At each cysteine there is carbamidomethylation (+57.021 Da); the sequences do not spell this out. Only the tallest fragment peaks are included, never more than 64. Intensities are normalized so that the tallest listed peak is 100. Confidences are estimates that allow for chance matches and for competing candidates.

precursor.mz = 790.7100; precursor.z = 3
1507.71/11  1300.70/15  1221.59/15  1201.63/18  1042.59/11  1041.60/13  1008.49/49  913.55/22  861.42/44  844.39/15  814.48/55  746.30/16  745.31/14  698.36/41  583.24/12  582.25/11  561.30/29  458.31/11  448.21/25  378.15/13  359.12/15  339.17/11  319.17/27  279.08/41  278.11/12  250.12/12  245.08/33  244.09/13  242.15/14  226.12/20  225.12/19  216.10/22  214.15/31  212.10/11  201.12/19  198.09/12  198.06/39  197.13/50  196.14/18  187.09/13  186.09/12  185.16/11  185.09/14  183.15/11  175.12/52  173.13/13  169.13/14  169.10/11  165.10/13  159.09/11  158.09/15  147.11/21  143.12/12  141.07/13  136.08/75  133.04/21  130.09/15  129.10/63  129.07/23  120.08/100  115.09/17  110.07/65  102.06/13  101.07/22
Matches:
- QLDENYVANTNVFYHIEGSR via the M+1 peak [90%]
Modifications: none
Monoisotopic mass: 2368.1084 Da
Matched intensity: 56%
From protein: Phosphatidylinositol 3,4,5-trisphosphate-dependent Rac exchanger 1 protein (PREX1, Q8TCU6)
Residues: 1415-1434
Organism: Homo sapiens
Residues whose order the peaks leave open: Q1-L2, D3-V7, A8-T10, N11-V12, G18-S19
Peak assignments:
a1 101.07
imm. E 102.06
imm. H 110.07
imm. F 120.08
imm. Y 136.08
y1-NH3 158.09
y1 175.12
internal AN 186.09
a2 214.15
y4-NH3 2+ 216.10
b2-NH3 225.12
b2 242.15
internal EN 244.09
internal DE 245.08
internal NY-CO 250.12
internal NY 278.11
y3 319.17
b3-H2O 339.17
internal DEN 359.12
y4 448.21
y5 561.30
b5-H2O 582.25
b5-NH3 583.24
y6 698.36
b6-H2O 745.31
b6-NH3 746.30
b7-H2O 844.39
y7 861.42
y8 1008.49
y10 1221.59
y13 1507.71

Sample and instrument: The specimen is from Homo sapiens. Sample details: strain: HUVEC (primary human umbilical vein endothelial cells); material: endothelial cells; treatment: interleukin 1-beta; extract: cytoplasmic fraction; method: Q Exactive, data-dependent acquisition, label-free. The protease used was trypsin. Frag. method: HCD.